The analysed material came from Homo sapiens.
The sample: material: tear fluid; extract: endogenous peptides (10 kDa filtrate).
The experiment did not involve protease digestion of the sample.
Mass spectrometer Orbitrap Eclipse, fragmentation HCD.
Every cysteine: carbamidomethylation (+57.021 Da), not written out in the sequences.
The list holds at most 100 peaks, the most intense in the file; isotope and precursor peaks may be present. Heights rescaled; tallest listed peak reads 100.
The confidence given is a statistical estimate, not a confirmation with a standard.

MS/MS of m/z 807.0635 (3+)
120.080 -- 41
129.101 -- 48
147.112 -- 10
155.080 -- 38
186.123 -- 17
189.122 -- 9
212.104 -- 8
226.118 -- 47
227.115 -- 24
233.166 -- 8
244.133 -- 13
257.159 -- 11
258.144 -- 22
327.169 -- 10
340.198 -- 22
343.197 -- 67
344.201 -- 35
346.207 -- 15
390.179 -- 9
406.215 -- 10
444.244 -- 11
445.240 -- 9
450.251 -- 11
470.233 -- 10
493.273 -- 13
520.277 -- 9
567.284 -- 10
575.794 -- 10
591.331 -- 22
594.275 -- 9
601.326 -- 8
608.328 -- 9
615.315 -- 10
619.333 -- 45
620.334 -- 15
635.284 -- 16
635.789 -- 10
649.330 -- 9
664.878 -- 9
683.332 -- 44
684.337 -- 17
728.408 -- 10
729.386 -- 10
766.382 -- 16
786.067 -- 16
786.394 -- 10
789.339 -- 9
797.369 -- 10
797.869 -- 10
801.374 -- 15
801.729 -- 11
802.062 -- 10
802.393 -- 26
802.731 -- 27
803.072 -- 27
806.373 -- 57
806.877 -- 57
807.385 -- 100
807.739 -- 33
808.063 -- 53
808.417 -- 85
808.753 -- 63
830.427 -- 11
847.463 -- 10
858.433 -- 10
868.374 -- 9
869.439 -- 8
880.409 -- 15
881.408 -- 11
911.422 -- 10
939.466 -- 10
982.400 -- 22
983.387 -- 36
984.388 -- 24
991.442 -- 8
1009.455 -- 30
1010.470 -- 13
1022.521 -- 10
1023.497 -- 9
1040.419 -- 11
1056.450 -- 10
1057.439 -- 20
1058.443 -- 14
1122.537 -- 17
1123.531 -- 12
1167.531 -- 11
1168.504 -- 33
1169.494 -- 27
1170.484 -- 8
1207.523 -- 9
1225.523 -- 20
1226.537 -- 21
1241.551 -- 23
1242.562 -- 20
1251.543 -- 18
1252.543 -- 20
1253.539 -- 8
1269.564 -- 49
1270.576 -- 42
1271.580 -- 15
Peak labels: 129.101 is y1-H2O | 619.333 is b7-CH4SO | 683.332 is b7 | 120.080 is imm(F) | 1009.455 is y9 | 340.198 is int(PGGK) | 258.144 is y2-NH3 | 186.123 is b2 | 1122.537 is y10 | 684.337 is b7 isotope | 766.382 is y7 | 620.334 is b7-CH4SO isotope | 801.374 is prec-NH3+++ | 880.409 is y8 | 346.207 is y3 | 493.273 is y4 | 1123.531 is y10 isotope | 257.159 is y2-H2O | 830.427 is b10-CH4SO | 881.408 is y8 isotope | 575.794 is b12++ | 567.284 is b12-NH3++ | 1022.521 is b11 | 147.112 is y1 | 649.330 is b13++ | 991.442 is y9-H2O | 212.104 is int(PGG)
Candidate sequences:
1. KGM(+15.99)HGGVPGGKQFIENGSEFAQK 0.95
PTMs: oxidation on M3
Molecular formula: C105H163N31O33S
From protein: Extracellular glycoprotein lacritin (LACRT, Q9GZZ8)
Species: Homo sapiens
Precursor neutral mass: 2418.169 Da
Order not shown by the fragments: K1-G2, M3-V7, P8-K11, G17-E19, A21-Q22